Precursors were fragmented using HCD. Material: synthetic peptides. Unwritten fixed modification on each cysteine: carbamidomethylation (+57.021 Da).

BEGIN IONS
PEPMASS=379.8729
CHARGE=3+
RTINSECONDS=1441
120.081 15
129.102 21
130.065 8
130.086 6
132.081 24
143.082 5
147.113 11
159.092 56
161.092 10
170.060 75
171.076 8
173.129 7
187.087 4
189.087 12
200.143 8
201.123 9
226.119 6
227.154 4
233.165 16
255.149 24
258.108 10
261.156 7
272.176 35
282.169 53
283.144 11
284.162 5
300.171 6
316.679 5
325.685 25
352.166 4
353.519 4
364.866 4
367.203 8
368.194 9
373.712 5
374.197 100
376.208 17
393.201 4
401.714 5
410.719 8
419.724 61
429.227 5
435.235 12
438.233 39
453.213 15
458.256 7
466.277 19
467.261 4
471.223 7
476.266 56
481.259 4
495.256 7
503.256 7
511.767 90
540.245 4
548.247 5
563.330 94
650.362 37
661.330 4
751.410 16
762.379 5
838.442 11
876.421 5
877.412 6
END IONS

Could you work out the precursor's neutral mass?
Mass (neutral) 1136.597 Da, computed as (m/z − 1.00728) × 3.

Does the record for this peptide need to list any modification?
No, none to report.

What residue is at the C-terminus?
Lysine, K.

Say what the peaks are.
147.11 -> y1, 466.28 -> y3, 563.33 -> y4, 282.17 -> y4++, 650.36 -> y5, 325.69 -> y5++, 751.41 -> y6, 376.21 -> y6++, 838.44 -> y7, 419.72 -> y7++, 476.27 -> y8++, 300.17 -> b2, 129.10 -> y1-H2O, 130.09 -> y1-NH3, 316.68 -> y5-H2O++, 367.20 -> y6-H2O++, 410.72 -> y7-H2O++, 467.26 -> y8-H2O++, 272.18 -> a2, 374.20 -> parent-NH3+++, 161.09 -> ST-CO internal, 171.08 -> ST-H2O internal, 173.13 -> LS-CO internal, 189.09 -> ST internal, 201.12 -> LS internal, 159.09 -> W immonium

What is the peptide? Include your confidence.
1. WLSTSPYRK, 99%

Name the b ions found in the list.
b2.

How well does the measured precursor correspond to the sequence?
The m/z should be 379.8732 in theory, so the error is -0.9 ppm.

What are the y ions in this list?
y1, y3, y4, y5, y6, y7 and y8.

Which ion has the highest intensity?
That's parent-NH3+++ at m/z 374.197, in other words the whole peptide after loss of ammonia.